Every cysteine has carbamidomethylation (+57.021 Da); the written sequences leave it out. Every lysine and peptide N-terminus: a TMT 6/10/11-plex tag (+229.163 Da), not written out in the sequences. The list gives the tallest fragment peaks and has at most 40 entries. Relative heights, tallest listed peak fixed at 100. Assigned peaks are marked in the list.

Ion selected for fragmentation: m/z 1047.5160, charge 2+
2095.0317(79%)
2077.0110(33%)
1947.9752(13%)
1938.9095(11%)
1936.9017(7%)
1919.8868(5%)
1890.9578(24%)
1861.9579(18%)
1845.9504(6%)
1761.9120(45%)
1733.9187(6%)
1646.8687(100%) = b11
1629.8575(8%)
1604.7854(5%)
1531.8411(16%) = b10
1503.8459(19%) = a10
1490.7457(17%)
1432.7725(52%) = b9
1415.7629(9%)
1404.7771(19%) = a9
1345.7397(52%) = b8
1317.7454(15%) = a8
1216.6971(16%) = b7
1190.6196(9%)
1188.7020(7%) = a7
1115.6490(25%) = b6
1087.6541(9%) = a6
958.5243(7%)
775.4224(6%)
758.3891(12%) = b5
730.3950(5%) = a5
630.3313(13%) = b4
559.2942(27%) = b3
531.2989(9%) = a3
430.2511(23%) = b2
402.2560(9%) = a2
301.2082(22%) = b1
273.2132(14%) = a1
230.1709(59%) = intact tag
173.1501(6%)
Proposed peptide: AEEAQKTESVDNEGE - near certain
Modifications: only the fixed ones | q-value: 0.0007 | Taxon: Homo sapiens | Observed mass: 2093.017 Da

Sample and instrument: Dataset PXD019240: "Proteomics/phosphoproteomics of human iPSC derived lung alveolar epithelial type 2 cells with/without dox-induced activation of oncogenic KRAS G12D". Sampled organism(s): Homo sapiens. Recorded for this sample: strain: iPSC line with NKX2-1 GFP and SFTPC tdTomato reporters; material: iPSC-derived alveolar epithelial type 2 cells; genotype: doxycycline-inducible KRAS G12D in AAVS1; extract: whole proteome; tmt mix: doxycycline vs vehicle. The proteins underwent trypsin digestion. Which instrument? Q Exactive HF-X. Charge deconvolution was applied to those fragments whose charge was readable.